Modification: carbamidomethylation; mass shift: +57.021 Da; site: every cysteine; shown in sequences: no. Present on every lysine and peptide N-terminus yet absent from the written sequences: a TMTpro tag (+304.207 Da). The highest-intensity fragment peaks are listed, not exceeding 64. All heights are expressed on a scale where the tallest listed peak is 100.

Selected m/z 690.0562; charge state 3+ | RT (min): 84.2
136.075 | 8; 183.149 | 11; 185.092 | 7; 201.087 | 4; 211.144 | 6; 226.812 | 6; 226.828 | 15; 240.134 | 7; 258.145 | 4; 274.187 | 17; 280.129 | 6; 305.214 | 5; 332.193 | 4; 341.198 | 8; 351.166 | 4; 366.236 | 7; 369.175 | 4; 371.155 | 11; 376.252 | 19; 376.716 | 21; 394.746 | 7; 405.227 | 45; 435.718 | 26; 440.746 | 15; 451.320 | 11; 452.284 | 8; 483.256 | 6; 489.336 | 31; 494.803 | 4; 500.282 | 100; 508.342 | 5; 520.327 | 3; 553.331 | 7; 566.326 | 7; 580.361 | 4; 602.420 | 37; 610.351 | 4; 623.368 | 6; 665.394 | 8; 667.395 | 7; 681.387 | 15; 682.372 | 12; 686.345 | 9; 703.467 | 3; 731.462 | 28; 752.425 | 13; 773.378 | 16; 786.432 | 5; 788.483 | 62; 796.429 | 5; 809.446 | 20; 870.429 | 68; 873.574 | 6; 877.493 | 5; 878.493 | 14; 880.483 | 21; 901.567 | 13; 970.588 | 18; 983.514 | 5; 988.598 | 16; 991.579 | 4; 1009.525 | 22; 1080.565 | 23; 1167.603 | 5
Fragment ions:
  183.149 int. PL-CO
  185.092 int. SP
  211.144 int. PL
  240.134 int. GLS-H2O
  258.145 int. GLS
  274.187 y2
  305.214 intact tag
  371.155 int. PSAD
  376.252 b1
  435.718 y8^2
  483.256 y4-NH3
  489.336 b2
  500.282 y4
  602.420 b3
  686.345 y6
  703.467 a4
  731.462 b4
  773.378 y7
  788.483 b5
  870.429 y8
  873.574 a6
  901.567 b6
  970.588 b7-H2O
  983.514 y9
  988.598 b7
  1080.565 y10
  1167.603 y11
Putative peptide: ALLEGLSPLPSADPEVR - 0.99
PTMs: only the fixed ones
Elemental formula: C86[13C]7H155N21[15N]2O29
Calculated monoisotopic mass: 2067.1537 Da
Cleavages seen: 13 of 16
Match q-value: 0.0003
Precursor neutral mass: 2067.147 Da
Stretches of unproven order: A12-D13, P14-E15, V16-R17

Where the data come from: Protease: trypsin. Source instrument: Orbitrap Fusion Lumos.